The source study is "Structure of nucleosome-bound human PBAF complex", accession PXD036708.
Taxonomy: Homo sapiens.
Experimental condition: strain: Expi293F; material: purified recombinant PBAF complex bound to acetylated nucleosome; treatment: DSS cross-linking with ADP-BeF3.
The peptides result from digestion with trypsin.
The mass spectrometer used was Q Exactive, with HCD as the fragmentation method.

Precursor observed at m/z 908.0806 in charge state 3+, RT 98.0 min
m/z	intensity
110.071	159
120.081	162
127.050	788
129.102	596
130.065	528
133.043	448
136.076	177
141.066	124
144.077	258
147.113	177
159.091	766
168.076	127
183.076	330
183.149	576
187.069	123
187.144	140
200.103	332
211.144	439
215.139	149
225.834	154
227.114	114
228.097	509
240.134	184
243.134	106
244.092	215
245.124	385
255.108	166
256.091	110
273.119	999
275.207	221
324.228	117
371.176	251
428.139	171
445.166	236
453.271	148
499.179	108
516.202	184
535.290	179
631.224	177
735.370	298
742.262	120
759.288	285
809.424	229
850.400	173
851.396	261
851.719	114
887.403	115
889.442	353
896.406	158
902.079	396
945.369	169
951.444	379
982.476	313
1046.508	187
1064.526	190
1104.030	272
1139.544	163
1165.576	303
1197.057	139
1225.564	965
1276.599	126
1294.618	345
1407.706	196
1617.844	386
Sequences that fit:
1. (+57.02)-NTGDADQWC(+57.02)PLLETLTDAEMEKK, low, 40%
Assigned peaks: 273.119 (b2), 1225.564 (y21 2+), 159.091 (immonium W), 129.102 (y1-H2O), 183.149 (int. PL-CO), 133.043 (immonium C(cam)), 211.144 (int. PL), 902.079 (precursor-H2O 3+), 1617.844 (y14), 245.124 (a2), 951.444 (y8), 889.442 (y15 2+), 1294.618 (y11), 982.476 (y16 2+), 1165.576 (y10), 735.370 (y6), 759.288 (b7), 1104.030 (y18 2+), 144.077 (a1), 371.176 (int. C(+57.02)PL), 445.166 (b4), 809.424 (y14 2+), 275.207 (y2), 244.092 (int. DQ), 1407.706 (y12), 1064.526 (y9), 1046.508 (y17 2+), 516.202 (b5), 535.290 (y4), 147.113 (y1), 631.224 (b6), 850.400 (y7), 428.139 (b4-NH3), 945.369 (b8), 255.108 (b2-H2O), 1139.544 (y19 2+), 215.139 (int. TL), 453.271 (int. PLLE), 187.144 (int. TL-CO), 1197.057 (y20 2+), 1276.599 (y11-H2O), 187.069 (int. DA), 742.262 (b7-NH3), 324.228 (int. PLL), 256.091 (b2-NH3), 499.179 (b5-NH3), 243.134 (int. LE)